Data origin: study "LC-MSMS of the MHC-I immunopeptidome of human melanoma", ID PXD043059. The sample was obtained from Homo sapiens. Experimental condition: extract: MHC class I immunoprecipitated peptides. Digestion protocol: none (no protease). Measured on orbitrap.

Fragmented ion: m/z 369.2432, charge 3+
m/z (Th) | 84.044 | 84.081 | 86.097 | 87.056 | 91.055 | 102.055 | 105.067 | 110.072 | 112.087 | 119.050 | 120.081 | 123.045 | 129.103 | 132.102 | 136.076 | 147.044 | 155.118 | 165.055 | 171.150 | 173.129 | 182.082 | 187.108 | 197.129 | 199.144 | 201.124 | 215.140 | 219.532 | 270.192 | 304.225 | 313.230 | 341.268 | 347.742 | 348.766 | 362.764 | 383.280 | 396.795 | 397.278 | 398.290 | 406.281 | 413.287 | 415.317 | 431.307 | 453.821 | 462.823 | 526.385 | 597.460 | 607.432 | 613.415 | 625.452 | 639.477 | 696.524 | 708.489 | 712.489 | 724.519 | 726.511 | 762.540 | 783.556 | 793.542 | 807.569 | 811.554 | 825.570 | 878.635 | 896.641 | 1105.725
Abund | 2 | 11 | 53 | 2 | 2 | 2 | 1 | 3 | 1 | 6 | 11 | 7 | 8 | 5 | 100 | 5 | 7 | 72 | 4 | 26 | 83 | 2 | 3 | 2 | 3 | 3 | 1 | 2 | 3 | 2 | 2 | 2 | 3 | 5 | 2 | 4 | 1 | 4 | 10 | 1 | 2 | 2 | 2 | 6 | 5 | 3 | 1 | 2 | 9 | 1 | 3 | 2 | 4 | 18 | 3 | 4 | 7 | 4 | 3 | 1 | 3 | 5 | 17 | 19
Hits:
#1 RIKKVVSIY: near certain, 99%
Monoisotopic mass: 1104.7019 Da; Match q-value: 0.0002; Species: Homo sapiens; Precursor neutral mass: 1104.708 Da
Fragment matches:
  136.076 immonium Y
  182.082 y1
  86.097 immonium L/I
  173.129 internal-SI-CO
  724.519 b6
  84.081 immonium K-NH3
  406.281 b7 2+
  625.452 b5
  783.556 a7
  462.823 b8 2+
  526.385 b4
  362.764 b6 2+
  171.150 internal-VV-CO
  793.542 b7-H2O
  398.290 b3
  696.524 a6
  597.460 a5
  304.225 b5-H2O 2+
  201.124 internal-SI
  313.230 b5 2+
  187.108 internal-VS
  453.821 b8-H2O 2+
  199.144 internal-VV
  270.192 b2
  397.278 b7-H2O 2+
  811.554 b7
  112.087 immonium R-NH3